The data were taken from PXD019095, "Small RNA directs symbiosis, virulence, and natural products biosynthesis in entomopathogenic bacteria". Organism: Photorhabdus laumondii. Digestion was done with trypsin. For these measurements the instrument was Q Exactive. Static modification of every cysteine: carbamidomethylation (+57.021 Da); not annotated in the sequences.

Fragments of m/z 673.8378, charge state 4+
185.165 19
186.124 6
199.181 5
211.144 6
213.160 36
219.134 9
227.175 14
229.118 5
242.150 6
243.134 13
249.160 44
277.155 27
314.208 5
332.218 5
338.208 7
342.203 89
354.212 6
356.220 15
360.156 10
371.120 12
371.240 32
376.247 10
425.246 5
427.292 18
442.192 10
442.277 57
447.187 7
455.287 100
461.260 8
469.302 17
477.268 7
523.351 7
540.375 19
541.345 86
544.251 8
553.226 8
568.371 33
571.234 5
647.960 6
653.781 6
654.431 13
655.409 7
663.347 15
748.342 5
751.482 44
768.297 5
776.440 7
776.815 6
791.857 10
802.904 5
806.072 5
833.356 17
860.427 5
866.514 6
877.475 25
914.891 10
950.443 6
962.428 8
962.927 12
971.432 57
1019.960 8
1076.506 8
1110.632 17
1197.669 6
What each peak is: y5 (541.345) | b16 2+ (971.432) | y4 (442.277) | a2 (249.160) | y7 (751.482) | internal LV (213.160) | y3 (371.240) | b2 (277.155) | internal LV-CO (185.165) | y10 (1110.632) | y6 (654.431) | b16-NH3 2+ (962.927) | y7 2+ (376.247) | internal PFD (360.156) | b13 2+ (791.857) | b16-H2O 2+ (962.428) | b17 2+ (1019.960) | b18 2+ (1076.506) | internal SPFD (447.187) | y3 2+ (186.124) | y11 (1197.669) | y3-NH3 (354.212) | b16 3+ (647.960) | y8 (866.514) | internal IQ (242.150) | internal PL (211.144) | y22 3+ (860.427) | y21 3+ (806.072) | b12 2+ (748.342) | y4-NH3 (425.246)
Assignment: IYIQNVDHCNTHSPFDPLVAPVR (prob. 90%)
Mods: only the fixed ones; Elemental formula: C120H182N34O35S; Precursor error: -0.2 ppm; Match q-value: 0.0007; Protein: Ribonucleoside-diphosphate reductase (nrdA, A0A6L9JM42); Protein positions: 412-434